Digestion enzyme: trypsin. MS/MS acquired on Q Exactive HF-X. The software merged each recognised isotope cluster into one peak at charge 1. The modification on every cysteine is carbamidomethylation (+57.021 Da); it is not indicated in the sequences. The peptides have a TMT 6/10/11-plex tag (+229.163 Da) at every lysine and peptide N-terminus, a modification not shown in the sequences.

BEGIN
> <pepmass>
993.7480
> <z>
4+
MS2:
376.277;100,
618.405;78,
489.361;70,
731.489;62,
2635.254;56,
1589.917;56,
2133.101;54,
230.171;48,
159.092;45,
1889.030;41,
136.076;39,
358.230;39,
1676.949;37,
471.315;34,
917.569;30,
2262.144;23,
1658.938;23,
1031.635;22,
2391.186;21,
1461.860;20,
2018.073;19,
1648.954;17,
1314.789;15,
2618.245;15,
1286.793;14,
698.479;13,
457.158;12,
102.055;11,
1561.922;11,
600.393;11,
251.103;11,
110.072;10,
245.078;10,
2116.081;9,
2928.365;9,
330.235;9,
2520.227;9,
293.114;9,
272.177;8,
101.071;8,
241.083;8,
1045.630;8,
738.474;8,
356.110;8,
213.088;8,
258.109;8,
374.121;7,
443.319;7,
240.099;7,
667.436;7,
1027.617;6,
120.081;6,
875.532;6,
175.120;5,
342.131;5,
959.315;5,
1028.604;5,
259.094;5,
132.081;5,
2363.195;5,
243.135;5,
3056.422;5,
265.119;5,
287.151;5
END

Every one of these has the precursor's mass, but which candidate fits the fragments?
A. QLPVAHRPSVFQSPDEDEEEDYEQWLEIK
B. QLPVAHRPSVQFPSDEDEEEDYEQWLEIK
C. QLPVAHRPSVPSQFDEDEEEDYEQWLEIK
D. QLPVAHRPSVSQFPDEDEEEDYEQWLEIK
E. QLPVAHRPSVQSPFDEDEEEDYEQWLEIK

The answer is A.

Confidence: very high, 99%
Fragment matches: 101.071 -> imm Q | 102.055 -> imm E | 110.072 -> imm H | 120.081 -> imm F | 136.076 -> imm Y | 159.092 -> imm W | 213.088 -> int. PD | 230.171 -> intact tag | 240.099 -> int. EQ-H2O | 241.083 -> int. EE-H2O | 243.135 -> int. LE | 245.078 -> int. DE | 258.109 -> int. EQ | 259.094 -> int. EE | 265.119 -> int. YE-CO | 293.114 -> int. YE | 330.235 -> a1 | 342.131 -> int. PDE | 356.110 -> int. EDE-H2O | 358.230 -> b1 | 374.121 -> int. EDE | 376.277 -> y1 | 443.319 -> a2 | 457.158 -> int. PDED | 471.315 -> b2 | 489.361 -> y2 | 600.393 -> y3-H2O | 618.405 -> y3 | 667.436 -> b4 | 731.489 -> y4 | 738.474 -> b5 | 875.532 -> b6 | 917.569 -> y5 | 1027.617 -> y6-H2O | 1028.604 -> y6-NH3 | 1031.635 -> b7 | 1045.630 -> y6 | 1286.793 -> a10 | 1314.789 -> b10 | 1461.860 -> b11 | 1561.922 -> a12 | 1589.917 -> b12 | 1648.954 -> a13 | 1658.938 -> b13-H2O | 1676.949 -> b13 | 1889.030 -> b15 | 2018.073 -> b16 | 2116.081 -> b17-NH3 | 2133.101 -> b17 | 2262.144 -> b18 | 2363.195 -> a19 | 2391.186 -> b19 | 2520.227 -> b20 | 2618.245 -> b21-NH3 | 2635.254 -> b21